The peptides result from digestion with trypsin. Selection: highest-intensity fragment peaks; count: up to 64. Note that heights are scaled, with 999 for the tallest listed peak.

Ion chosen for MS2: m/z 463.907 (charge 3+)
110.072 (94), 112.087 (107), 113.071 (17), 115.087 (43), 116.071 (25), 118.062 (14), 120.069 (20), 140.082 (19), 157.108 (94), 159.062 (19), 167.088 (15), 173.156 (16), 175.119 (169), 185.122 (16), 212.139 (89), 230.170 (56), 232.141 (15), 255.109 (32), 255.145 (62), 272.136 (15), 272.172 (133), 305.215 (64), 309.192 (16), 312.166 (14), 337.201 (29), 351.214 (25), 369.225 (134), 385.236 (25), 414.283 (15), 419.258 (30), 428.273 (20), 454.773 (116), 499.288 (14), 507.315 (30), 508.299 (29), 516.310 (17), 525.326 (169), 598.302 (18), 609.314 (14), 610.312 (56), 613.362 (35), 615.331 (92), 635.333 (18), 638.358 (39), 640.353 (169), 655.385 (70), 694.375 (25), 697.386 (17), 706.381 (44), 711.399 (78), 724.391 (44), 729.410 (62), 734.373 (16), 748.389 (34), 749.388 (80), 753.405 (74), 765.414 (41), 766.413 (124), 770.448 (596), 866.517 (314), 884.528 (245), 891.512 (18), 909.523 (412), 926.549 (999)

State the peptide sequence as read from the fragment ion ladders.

The precursor at m/z 463.907, charge 3+, has a neutral mass of 1388.699 Da.

y ladder, read from the C-terminal end, beginning with water plus a proton (19.018):
y1 175.119: +156.101 = R
y2 272.172: +97.053 = P
y3 369.225: +97.053 = P
y4 525.326: +156.101 = R
y5 640.353: +115.027 = D
Final y -> MH+: 749.35 = a stretch that the mass alone does not identify

In the b series, reading runs from the N-terminus and begins at a proton (1.007):
b1 419.258: +418.251 = N with the terminal +304.21
b3 635.333: +216.075 = a gap, perhaps D + T, or E + S

b 635.333 plus y 640.353 differs from the neutral mass plus two protons by 115.03 = D

These singly charged ions give only part of the sequence: [TMTpro]-N{216.075}DDRPPR.

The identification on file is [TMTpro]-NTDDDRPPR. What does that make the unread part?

- TD: calculated 216.075, observed 216.075
Total: 1388.697 Da calculated, 1388.699 Da from the precursor.

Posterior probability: 99%
Fragment matches:
- immonium R-17, 112.087
- y1-18, 157.108
- y1, 175.119
- y2-17, 255.145
- y2, 272.172
- intact tag, 305.215
- y5-17^2, 312.166
- y3-18, 351.214
- y3, 369.225
- b1, 419.258
- y4-18, 507.315
- y4-17, 508.299
- y4, 525.326
- b3, 635.333
- y5, 640.353